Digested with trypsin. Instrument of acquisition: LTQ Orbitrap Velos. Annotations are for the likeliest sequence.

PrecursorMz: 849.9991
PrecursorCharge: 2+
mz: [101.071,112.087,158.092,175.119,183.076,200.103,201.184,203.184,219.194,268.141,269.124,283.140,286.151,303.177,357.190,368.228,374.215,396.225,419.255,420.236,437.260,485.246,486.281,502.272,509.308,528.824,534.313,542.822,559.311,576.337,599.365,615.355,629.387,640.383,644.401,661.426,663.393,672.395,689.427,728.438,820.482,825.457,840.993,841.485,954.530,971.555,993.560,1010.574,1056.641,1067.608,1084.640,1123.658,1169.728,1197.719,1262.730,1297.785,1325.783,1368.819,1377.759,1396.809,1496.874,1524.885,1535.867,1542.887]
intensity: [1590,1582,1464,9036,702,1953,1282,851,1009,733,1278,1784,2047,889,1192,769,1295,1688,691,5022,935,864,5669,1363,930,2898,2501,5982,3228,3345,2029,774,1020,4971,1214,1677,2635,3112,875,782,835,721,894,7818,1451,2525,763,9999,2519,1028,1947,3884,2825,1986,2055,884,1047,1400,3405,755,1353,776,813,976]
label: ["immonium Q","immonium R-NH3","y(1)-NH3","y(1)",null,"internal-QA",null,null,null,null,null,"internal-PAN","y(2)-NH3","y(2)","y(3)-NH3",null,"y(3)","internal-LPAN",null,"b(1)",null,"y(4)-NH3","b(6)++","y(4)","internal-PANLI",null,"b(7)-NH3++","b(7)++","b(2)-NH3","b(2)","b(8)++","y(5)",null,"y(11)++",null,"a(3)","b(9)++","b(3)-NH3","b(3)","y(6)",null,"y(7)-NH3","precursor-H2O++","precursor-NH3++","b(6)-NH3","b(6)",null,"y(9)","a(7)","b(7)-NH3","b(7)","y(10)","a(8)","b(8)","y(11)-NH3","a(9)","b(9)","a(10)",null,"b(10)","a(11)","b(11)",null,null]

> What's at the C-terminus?
The residue is arginine (R).

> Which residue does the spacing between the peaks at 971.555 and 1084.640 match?
Measured gap 113.085 versus residue mass 113.084: a match to leucine or isoleucine (L/I).

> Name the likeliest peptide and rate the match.
(itraq8)-DRLPANLIQAQR
Est. probability: 99%

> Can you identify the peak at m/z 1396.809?
Ion: b(10). m/z: 1396.809. Corresponds to the first 10 residues (DRLPANLIQA), charge 1+.

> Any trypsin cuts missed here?
Cleavage was missed after R2, for a total of 1.

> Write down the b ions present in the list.
b1, b2, b3, b6, b7, b8, b9, b10 and b11.